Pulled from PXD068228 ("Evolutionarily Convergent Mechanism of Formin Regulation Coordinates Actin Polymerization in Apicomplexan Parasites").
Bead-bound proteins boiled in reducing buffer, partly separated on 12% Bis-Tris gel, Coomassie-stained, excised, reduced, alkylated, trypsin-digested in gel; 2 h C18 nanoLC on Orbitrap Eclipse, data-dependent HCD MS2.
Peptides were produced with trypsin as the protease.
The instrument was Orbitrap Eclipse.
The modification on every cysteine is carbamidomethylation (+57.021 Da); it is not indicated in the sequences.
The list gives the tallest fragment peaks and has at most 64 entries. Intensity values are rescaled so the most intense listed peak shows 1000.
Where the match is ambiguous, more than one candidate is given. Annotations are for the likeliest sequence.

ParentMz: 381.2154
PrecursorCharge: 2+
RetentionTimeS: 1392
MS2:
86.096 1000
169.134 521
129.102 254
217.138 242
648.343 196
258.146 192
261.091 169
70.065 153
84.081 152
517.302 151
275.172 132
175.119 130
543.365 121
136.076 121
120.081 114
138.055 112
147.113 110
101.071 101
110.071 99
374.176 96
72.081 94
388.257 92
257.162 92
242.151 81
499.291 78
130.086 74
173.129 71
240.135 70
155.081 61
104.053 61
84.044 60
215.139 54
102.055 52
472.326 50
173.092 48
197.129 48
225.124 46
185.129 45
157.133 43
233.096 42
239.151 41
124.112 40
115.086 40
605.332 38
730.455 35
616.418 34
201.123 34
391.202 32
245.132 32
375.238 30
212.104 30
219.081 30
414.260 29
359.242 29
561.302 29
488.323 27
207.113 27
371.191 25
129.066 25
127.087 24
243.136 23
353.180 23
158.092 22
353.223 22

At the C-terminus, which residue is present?
Lysine, K.

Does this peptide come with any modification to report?
None.

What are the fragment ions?
147.113 -> y1, 275.172 -> y3, 388.257 -> y4, 261.091 -> b2, 374.176 -> b3, 129.102 -> y1-H2O, 130.086 -> y1-NH3, 257.162 -> y3-H2O, 258.146 -> y3-NH3, 233.096 -> a2, 242.151 -> int IAG, 84.044 -> Imm-E-H2O, 84.081 -> Imm-K-NH3, 86.096 -> Imm-L/I, 102.055 -> Imm-E, 104.053 -> Imm-M

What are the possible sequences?
MELIAGK, highly likely

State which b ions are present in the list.
b2 and b3.

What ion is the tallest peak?
m/z 86.096, ion Imm-L/I, the immonium ion of leucine or isoleucine.

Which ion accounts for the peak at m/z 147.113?
m/z 147.113 represents y1, namely the last residue (K), charge 1+.